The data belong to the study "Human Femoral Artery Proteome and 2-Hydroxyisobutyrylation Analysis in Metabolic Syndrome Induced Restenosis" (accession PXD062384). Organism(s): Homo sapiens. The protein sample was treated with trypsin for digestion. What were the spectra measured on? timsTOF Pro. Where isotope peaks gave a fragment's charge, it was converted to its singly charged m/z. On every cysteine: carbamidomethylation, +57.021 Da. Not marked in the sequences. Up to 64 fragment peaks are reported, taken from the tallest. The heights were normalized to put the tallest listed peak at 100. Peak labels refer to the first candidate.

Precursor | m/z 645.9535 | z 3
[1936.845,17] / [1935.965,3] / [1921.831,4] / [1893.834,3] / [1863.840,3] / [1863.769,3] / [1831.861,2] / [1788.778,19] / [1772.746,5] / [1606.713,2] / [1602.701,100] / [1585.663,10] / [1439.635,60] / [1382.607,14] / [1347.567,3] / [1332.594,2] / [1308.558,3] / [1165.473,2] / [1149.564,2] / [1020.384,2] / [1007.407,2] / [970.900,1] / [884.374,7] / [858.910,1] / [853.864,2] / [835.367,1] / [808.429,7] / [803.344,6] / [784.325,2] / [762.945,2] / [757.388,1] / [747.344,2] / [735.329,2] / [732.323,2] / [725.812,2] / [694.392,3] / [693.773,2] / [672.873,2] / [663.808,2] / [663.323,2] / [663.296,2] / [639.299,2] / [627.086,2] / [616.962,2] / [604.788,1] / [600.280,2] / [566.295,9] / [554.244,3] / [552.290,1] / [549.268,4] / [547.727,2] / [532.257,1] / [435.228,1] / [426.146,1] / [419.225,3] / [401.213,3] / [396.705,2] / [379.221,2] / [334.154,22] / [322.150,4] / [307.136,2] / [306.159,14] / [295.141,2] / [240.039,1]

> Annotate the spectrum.
- a2, 306.159
- b2, 334.154
- y4-H2O, 401.213
- y4, 419.225
- y5-NH3, 549.268
- b4, 554.244
- y5, 566.295
- y12^2, 663.296
- y6, 694.392
- y7, 808.429
- y12-NH3, 1308.558
- y13, 1382.607
- y14, 1439.635
- y15-NH3, 1585.663
- y15, 1602.701
- b16-NH3, 1772.746
- y16, 1788.778

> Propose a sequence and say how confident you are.
FWYGGCGGNENKFGSQK
Estimated confidence: almost certain
Alternative assignments: -

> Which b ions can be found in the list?
b2 and b4.

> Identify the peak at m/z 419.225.
m/z 419.225, ion y4, the last 4 residues (GSQK), charge 1+.

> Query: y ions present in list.
y4, y5, y6, y7, y12, y13, y14, y15 and y16.

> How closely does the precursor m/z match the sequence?
By calculation the m/z is 645.9529, which means an error of +0.9 ppm.